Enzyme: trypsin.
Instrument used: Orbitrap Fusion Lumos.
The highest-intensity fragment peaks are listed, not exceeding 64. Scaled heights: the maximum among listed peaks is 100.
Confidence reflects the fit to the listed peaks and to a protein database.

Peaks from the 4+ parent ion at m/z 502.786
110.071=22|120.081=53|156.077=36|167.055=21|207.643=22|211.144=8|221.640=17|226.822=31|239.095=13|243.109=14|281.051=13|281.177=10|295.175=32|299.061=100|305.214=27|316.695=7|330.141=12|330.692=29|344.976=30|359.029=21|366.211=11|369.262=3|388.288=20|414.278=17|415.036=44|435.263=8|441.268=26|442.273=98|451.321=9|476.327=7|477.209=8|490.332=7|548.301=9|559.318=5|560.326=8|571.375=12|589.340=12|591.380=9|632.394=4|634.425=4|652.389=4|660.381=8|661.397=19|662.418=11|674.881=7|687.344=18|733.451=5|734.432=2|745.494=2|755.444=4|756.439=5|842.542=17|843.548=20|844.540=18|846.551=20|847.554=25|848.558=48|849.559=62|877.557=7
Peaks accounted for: immonium H = 110.071, immonium F = 120.081, y1 = 156.077, b1^2 = 221.640, y2 = 243.109, b2^2 = 295.175, tag ion = 305.214, y3 = 330.141, b3^2 = 330.692, b4^2 = 366.211, a1 = 414.278, b7^3 = 441.268, b1 = 442.273, y4 = 477.209, y7^2 = 560.326, b2 = 589.340, internal-TGK(tmtpro) = 591.380, b7-H2O^2 = 652.389, b3 = 660.381, b7^2 = 661.397, internal-ATGK(tmtpro) = 662.418, y10^2 = 674.881, y6 = 687.344
Leading candidate: (tmtpro)-HFAATGK(tmtpro)PLFSSH (confidence 0.99)
PTMs: a TMTpro tag on the N-terminus and a TMTpro tag on K7; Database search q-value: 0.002; Specificity: one end was not made by the enzyme; Residues the ladder does not order: T5-G6, P8-L9